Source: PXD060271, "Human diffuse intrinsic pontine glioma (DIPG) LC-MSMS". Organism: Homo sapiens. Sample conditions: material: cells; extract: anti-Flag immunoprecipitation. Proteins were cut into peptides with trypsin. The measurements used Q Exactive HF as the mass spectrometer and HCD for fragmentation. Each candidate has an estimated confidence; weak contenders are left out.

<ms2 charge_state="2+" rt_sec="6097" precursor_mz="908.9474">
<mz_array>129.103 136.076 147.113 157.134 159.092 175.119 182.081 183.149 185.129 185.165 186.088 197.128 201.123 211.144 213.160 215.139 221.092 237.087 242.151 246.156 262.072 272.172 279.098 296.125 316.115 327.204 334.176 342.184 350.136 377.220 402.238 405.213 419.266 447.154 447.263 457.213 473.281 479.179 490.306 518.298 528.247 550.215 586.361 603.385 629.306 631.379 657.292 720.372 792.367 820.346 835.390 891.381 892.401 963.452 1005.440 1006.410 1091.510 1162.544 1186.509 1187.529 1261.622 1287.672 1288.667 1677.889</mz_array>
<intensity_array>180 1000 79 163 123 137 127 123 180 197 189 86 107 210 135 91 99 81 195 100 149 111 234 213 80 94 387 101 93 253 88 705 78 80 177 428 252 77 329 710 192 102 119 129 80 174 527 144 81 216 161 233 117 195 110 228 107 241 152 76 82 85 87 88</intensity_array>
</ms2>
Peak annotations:
y(1): 182.08
y(2): 296.13
y(10): 1186.51
b(2): 185.13
b(3): 242.15
b(4): 405.21
b(5): 518.30
b(6): 631.38
b(12): 1287.67
y(2)-NH3: 279.10
y(3)-NH3: 350.14
a(2): 157.13
a(4): 377.22
a(5): 490.31
a(6): 603.39
DAE internal: 316.12
IGY internal: 334.18
PLM internal: 342.18
MDAE internal: 447.15
IGYL internal: 447.26
PLMD internal: 457.21
DAEY internal: 479.18
PLMDA internal: 528.25
PLMDAE internal: 657.29
Y immonium: 136.08
b(12) isotope: 1288.67
Top hit: AIGYLIPLMDAEYANY, probability 0.99
Modified residues: none
Monoisotopic mass: 1815.8753 Da
Cleavages seen: 8 of 15
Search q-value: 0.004
Protein's organism: Homo sapiens
Measured neutral mass: 1815.880 Da